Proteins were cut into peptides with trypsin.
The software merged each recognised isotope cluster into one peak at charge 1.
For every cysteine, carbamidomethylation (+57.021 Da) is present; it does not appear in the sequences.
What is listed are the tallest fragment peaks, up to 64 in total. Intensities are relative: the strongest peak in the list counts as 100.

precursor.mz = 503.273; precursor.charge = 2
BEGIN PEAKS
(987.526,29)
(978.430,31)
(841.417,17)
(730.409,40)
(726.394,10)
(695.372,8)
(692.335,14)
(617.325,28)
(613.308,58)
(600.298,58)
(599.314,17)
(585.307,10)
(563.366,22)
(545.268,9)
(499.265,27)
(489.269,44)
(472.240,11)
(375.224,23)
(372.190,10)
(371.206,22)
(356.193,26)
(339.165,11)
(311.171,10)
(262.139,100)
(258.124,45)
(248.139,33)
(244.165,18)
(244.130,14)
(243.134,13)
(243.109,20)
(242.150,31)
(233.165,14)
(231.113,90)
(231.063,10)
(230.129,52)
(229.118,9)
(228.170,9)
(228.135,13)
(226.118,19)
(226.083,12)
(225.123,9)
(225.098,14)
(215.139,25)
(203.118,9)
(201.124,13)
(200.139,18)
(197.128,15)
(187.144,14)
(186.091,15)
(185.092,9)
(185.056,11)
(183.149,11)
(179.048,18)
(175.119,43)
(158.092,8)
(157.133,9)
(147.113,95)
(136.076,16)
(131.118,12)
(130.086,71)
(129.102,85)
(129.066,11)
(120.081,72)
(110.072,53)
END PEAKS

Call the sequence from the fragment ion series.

The 2+ precursor at m/z 503.273 corresponds to a neutral mass of 1004.531 Da.

Series: y; read from: C-terminus; start: water plus a proton (19.018):
y1 147.113: +128.095 = K
y2 262.139: +115.026 = D
y3 375.224: +113.085 = L/I
y4 489.269: +114.045 = N
y5 617.325: +128.056 = Q
y6 730.409: +113.084 = L/I
Last y ion to MH+: 275.13 = tentatively F + Q, or K + M(+15.99), order unknown

The steps fix (275.13 Da)LQNLDK, where a mass stands for residues that they leave open. Read L as L or I.

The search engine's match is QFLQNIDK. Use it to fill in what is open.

QF weighs 275.127, for the gap of 275.13.
Its calculated mass is 1004.529 Da, and the precursor gives 1004.531.

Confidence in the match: 99%
Fragment assignments: 147.11 y1, 262.14 y2, 375.22 y3, 489.27 y4, 617.33 y5, 730.41 y6, 129.10 y1-H2O, 130.09 y1-NH3, 244.13 y2-H2O, 472.24 y4-NH3, 599.31 y5-H2O, 600.30 y5-NH3, 258.12 b2-H2O, 371.21 b3-H2O, 372.19 b3-NH3, 499.27 b4-H2O, 613.31 b5-H2O, 726.39 b6-H2O, 841.42 b7-H2O, 248.14 a2, 200.14 NI-CO internal, 201.12 ID-CO internal, 228.14 NI internal, 229.12 ID internal, 242.15 LQ internal, 243.11 QN internal, 356.19 LQN internal, 120.08 Imm-F